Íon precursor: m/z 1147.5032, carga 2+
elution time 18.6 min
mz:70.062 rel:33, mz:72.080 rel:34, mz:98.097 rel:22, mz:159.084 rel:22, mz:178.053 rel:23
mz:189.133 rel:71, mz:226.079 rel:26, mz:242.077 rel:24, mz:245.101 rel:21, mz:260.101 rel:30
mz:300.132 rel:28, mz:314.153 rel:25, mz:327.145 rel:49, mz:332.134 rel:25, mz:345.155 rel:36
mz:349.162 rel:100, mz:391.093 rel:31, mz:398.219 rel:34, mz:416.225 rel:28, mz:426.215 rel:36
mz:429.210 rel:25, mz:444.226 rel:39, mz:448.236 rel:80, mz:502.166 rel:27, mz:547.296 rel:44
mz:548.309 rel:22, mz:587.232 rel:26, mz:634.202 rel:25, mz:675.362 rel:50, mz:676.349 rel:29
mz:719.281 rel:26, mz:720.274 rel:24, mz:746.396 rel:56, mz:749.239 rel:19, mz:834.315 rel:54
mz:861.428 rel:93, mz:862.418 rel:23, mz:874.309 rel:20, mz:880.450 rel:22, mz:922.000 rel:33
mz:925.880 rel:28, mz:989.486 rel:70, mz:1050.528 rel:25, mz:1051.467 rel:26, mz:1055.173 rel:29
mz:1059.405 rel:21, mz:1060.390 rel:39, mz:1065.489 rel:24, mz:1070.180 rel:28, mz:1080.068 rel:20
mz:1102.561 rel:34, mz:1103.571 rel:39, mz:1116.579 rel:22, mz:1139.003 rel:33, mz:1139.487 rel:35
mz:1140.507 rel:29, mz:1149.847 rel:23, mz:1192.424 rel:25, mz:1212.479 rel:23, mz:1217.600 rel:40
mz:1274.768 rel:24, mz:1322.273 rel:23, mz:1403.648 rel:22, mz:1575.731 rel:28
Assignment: WGTVC[Carbamidomethyl]DDGWDIQDAQVVC[Carbamidomethyl]R[Methyl]
Confidence: fairly confident, 90%
PTMs: carbamidomethylation on C5, carbamidomethylation on C18 and methylation on R19
Formula: C97H144N28O33S2
Calculated mass: 2292.9892 Da
Mass error: +1.2 ppm
Share of listed intensity explained: 54%
Backbone bonds with an ion: 15 of 18
Measured neutral mass: 2292.992 Da
Order not fixed by the main ion series: W1-T3, C5-D6
Peak labels: 72.080 -> imm V, 189.133 -> y1, 327.145 -> b3-H2O, 332.134 -> y2-NH3, 345.155 -> b3, 349.162 -> y2, 391.093 -> int. C[Carbamidomethyl]DD, 426.215 -> b4-H2O, 444.226 -> b4, 448.236 -> y3, 547.296 -> y4, 675.362 -> y5, 719.281 -> b6, 746.396 -> y6, 834.315 -> b7, 861.428 -> y7, 925.880 -> y15++, 989.486 -> y8, 1059.405 -> b9-H2O, 1102.561 -> y9, 1103.571 -> y9 iso1, 1139.003 -> precursor-NH3++, 1192.424 -> b10, 1217.600 -> y10, 1403.648 -> y11, 1575.731 -> y13

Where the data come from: The sample is from Sus scrofa domesticus. The sample: strain: Large White x Landrace crossbred sows; time: day 6 after onset of estrus or insemination; method: Agilent 6550 Q-TOF, reversed-phase C18, positive ESI, auto MS/MS. The peptides result from digestion with trypsin. Fragmented using CID.